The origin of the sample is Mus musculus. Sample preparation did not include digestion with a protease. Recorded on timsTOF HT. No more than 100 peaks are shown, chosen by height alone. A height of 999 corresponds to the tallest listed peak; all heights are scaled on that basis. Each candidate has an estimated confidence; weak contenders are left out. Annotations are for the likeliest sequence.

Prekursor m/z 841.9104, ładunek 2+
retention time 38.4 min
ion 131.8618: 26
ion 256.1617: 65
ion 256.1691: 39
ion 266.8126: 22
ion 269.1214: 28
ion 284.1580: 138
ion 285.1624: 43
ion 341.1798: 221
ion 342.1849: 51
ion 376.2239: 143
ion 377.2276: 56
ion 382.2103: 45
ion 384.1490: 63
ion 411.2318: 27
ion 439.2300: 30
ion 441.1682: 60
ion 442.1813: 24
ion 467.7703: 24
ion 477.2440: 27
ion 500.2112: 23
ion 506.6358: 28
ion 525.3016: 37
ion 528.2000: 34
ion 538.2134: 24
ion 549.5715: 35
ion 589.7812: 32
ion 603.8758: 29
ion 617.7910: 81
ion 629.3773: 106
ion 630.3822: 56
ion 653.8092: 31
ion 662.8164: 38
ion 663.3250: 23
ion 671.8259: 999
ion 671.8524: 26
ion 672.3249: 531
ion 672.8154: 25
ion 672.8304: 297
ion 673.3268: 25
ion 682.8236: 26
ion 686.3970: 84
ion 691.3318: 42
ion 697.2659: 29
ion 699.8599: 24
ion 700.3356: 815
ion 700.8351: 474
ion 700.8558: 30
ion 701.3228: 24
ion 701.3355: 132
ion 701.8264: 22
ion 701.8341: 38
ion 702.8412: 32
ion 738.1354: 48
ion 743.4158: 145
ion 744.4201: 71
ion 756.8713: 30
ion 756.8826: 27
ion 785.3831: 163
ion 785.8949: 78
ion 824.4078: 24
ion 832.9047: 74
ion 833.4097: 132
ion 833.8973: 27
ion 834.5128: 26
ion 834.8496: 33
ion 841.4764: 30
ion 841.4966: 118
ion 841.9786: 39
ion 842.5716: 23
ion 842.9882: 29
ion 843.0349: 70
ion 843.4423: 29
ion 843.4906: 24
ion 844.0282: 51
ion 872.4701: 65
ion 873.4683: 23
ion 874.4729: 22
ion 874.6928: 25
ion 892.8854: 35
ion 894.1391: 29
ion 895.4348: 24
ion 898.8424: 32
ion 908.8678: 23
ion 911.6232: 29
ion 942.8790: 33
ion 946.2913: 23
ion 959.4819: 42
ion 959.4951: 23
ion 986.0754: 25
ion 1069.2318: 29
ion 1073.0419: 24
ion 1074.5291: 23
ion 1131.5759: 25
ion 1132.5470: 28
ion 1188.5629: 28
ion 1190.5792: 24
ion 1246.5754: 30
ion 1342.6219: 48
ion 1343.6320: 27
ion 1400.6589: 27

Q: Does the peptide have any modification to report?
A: Yes, the peptide bears acetylation on the N-terminus.

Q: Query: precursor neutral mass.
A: Taking the proton mass 1.00728 off the m/z and then multiplying by 2 gives 1681.806 Da.

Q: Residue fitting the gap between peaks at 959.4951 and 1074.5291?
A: For a gap of 115.0340, the match is aspartate (D), with residue mass 115.0269.

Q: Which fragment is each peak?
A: 671.83 is y14²⁺ | 700.34 is y15²⁺ | 672.32 is y14²⁺+i | 700.84 is y15²⁺+i | 672.83 is y14²⁺+2i | 341.18 is b4 | 785.38 is y17²⁺ | 743.42 is y7 | 376.22 is y3 | 284.16 is b3 | 701.34 is y15²⁺+2i | 833.41 is precursor-NH3²⁺ | 629.38 is y5 | 686.40 is y6 | 832.90 is precursor-H2O²⁺ | 744.42 is y7+i | 872.47 is y8 | 384.15 is PGGGD internal | 377.23 is y3+i | 630.38 is y5+i | 342.18 is b4+i | 1342.62 is y14 | 285.16 is b3+i | 691.33 is y15-H2O²⁺ | 256.17 is a3 | 662.82 is y14-H2O²⁺ | 701.83 is y15²⁺+3i | 756.87 is y16²⁺ | 1188.56 is y12 | 477.24 is b6-H2O | 1343.63 is y14+i | 673.33 is y14²⁺+3i | 873.47 is y8+i | 959.50 is y9 | 1074.53 is y10 | 874.47 is y8+2i

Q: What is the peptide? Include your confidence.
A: [+42.0106]-AGLGPGGGDSEGGPRPLF
Match confidence: 99%

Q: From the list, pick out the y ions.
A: y3, y5, y6, y7, y8, y9, y10, y12, y14, y15, y16 and y17.

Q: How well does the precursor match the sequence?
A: The calculated value is m/z 841.9103, and the resulting error is +0.1 ppm.